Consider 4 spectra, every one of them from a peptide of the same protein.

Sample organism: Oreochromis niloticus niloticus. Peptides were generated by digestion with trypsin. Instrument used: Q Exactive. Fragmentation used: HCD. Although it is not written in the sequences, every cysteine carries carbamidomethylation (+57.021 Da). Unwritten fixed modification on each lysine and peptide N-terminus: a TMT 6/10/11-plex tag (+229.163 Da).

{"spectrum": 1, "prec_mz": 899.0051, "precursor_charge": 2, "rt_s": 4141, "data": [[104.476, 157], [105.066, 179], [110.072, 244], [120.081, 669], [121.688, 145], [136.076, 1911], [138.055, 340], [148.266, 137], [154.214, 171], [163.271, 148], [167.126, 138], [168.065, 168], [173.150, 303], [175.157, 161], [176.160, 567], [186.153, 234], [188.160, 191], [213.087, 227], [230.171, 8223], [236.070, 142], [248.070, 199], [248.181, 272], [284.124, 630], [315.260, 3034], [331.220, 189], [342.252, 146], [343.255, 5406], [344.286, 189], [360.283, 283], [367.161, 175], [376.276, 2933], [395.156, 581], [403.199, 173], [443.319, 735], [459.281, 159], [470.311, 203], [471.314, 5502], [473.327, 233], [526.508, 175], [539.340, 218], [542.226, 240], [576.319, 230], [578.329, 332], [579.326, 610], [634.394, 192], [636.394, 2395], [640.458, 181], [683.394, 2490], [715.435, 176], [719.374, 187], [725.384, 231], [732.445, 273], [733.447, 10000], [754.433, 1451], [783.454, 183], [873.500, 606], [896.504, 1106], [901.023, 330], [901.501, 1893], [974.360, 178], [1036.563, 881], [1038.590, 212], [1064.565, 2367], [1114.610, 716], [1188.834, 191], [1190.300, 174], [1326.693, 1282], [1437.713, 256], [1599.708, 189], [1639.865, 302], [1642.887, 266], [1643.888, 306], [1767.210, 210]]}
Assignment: IQPDAFYPPYK
Estimated confidence: almost certain, 99%
Ion assignments: {"y1 +K": 376.28, "y2 +Y": 539.34, "y3 +P": 636.39, "y4 +P": 733.45, "y5 +Y": 896.50, "y7 +AF": 1114.61, "y9 +PD": 1326.69, "b1 +I": 343.26, "b2 +Q": 471.31, "b4 +PD": 683.39, "b5 +A": 754.43, "b6 +F": 901.50, "b7 +Y": 1064.57, "y4-H2O": 715.44, "y10-NH3^2+": 719.37, "a1": 315.26, "a2": 443.32, "a6": 873.50, "a7": 1036.56, "int(PD)": 213.09, "int(PDA)": 284.12, "immonium F": 120.08, "immonium Y": 136.08, "whole tag": 230.17}

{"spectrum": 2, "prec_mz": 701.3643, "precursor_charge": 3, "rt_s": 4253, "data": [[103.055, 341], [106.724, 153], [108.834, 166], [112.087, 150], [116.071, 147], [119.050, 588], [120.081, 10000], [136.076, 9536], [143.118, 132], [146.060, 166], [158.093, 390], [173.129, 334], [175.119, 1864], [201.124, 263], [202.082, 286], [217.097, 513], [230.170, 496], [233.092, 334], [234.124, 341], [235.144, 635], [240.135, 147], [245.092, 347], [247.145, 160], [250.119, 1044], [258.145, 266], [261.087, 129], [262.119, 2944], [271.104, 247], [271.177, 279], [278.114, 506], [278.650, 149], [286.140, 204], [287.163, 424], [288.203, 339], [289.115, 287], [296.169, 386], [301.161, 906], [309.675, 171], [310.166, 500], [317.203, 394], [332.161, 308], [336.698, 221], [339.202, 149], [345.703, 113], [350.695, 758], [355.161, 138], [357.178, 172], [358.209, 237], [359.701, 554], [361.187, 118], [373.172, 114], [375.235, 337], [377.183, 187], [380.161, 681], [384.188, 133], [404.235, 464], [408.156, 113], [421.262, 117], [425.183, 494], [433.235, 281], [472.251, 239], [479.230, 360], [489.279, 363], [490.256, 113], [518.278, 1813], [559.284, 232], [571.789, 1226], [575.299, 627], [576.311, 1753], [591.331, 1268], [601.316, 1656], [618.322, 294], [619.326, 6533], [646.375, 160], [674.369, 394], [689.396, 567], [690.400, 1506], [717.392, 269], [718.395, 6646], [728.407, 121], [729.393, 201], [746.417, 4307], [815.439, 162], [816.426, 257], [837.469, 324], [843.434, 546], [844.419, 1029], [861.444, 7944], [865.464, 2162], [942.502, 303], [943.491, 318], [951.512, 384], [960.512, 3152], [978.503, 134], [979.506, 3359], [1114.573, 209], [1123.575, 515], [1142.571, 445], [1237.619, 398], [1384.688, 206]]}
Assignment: SSNTVFNYVN(deam)GISNSLR
Estimated confidence: almost certain, 99%
Ion assignments: {"y1 +R": 175.12, "y2 +L": 288.20, "y3 +S": 375.24, "y4 +N": 489.28, "y5 +S": 576.31, "y6 +I": 689.40, "y7 +G": 746.42, "y8 +N(deam)": 861.44, "y9 +V": 960.51, "y10 +Y": 1123.58, "y11 +N": 1237.62, "y12 +F": 1384.69, "b1 +S": 317.20, "b2 +S": 404.24, "b3 +N": 518.28, "b4 +T": 619.33, "b5 +V": 718.40, "b6 +F": 865.46, "b7 +N": 979.51, "b8 +Y": 1142.57, "y1-NH3": 158.09, "y2-NH3": 271.18, "y3-NH3": 358.21, "y4-NH3": 472.25, "y5-NH3": 559.28, "y7-H2O": 728.41, "y7-NH3": 729.39, "y8-H2O": 843.43, "y8-NH3": 844.42, "y9-H2O": 942.50, "y9-NH3": 943.49, "b4-H2O": 601.32, "a4": 591.33, "a5": 690.40, "a6": 837.47, "a7": 951.51, "a8": 1114.57, "int(TV-CO)": 173.13, "int(TV)": 201.12, "int(SN)": 202.08, "int(FN-CO)": 234.12, "int(GIS-H2O)": 240.14, "int(VF)": 247.15, "int(NY-CO)": 250.12, "int(GIS)": 258.15, "int(FN)": 262.12, "int(SNS-H2O)": 271.10, "int(NY)": 278.11, "int(N(deam)GI)": 286.14, "int(SNS)": 289.12, "int(VFN)": 361.19, "int(N(deam)GIS)": 373.17, "int(NYV)": 377.18, "int(FNY)": 425.18, "immonium R-NH3": 112.09, "immonium F": 120.08, "immonium Y": 136.08, "whole tag": 230.17}

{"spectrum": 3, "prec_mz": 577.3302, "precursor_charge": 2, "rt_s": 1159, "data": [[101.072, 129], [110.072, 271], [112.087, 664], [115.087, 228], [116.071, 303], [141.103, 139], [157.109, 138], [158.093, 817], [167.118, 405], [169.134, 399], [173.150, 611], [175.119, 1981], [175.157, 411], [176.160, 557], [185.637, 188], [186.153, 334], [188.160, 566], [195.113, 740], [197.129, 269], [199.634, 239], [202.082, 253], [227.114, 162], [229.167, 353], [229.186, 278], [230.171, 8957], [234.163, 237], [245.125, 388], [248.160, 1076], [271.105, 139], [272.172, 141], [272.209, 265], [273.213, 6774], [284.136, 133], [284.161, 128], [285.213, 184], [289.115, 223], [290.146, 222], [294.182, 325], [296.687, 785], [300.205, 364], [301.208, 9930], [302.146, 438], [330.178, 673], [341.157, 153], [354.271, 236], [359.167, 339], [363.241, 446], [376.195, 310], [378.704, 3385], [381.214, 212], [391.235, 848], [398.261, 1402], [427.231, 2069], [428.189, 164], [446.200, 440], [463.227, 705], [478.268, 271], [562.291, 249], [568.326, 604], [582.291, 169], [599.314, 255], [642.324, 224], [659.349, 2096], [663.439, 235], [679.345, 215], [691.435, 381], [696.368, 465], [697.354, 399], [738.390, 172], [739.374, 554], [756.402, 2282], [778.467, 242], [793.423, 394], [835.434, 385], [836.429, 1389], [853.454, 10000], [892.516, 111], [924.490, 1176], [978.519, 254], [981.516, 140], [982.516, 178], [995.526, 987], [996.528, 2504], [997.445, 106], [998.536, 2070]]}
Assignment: APPPVSGGSR
Estimated confidence: almost certain, 99%
Ion assignments: {"y1 +R": 175.12, "y4 +GGS": 376.20, "y5 +S": 463.23, "y6 +V": 562.29, "y7 +P": 659.35, "y7^2+": 330.18, "y8 +P": 756.40, "y8^2+": 378.70, "y9 +P": 853.45, "y9^2+": 427.23, "b1 +A": 301.21, "b2 +P": 398.26, "b5 +PPV": 691.44, "b6 +S": 778.47, "b8 +GG": 892.52, "y1-H2O": 157.11, "y1-NH3": 158.09, "y2-NH3": 245.13, "y3-NH3": 302.15, "y4-NH3": 359.17, "y5-NH3": 446.20, "y7-NH3": 642.32, "y8-H2O": 738.39, "y8-NH3": 739.37, "y9-NH3": 836.43, "a1": 273.21, "a5": 663.44, "precursor-H2O^2+": 568.33, "int(PP-CO)": 167.12, "int(PV-CO)": 169.13, "int(PP)": 195.11, "int(PV)": 197.13, "int(SGG)": 202.08, "int(PVS)": 284.16, "int(SGGS)": 289.12, "int(PPV)": 294.18, "int(PPVS)": 381.21, "int(PPPV)": 391.24, "int(PPPVS)": 478.27, "immonium R-NH3": 112.09, "whole tag": 230.17}

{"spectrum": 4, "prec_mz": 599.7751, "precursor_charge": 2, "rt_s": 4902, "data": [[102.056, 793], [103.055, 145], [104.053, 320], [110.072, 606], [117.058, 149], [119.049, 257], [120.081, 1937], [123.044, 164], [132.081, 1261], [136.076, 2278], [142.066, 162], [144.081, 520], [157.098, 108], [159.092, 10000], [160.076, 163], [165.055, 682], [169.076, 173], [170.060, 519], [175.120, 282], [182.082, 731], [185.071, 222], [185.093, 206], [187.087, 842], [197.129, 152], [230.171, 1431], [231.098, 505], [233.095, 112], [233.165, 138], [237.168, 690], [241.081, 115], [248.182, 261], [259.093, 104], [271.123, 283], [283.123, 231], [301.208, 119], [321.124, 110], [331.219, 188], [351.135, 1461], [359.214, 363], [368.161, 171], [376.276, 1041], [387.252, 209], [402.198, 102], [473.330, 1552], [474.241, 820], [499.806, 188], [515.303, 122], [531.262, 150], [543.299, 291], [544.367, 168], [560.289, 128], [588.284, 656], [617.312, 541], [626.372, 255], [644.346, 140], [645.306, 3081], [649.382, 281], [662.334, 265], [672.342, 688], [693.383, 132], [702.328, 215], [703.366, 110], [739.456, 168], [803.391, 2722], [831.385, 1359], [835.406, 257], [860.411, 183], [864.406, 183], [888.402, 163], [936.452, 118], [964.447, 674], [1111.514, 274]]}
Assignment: EDGGGWWY
Estimated confidence: almost certain, 99%
Ion assignments: {"y1 +Y": 182.08, "y2 +W": 368.16, "b1 +E": 359.21, "b2 +D": 474.24, "b3 +G": 531.26, "b4 +G": 588.28, "b5 +G": 645.31, "b6 +W": 831.39, "a1": 331.22, "a4": 560.29, "a5": 617.31, "a6": 803.39, "immonium E": 102.06, "immonium Y": 136.08, "immonium W": 159.09, "whole tag": 230.17}

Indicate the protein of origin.
Fibrinogen beta chain (fgb, I3K9D6).

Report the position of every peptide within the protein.
APPPVSGGSR (81-90), SSNTVFNYVNGISNSLR (162-178), IQPDAFYPPYK (279-289), EDGGGWWY (448-455).

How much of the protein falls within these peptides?
Coverage 9% (46/512 residues).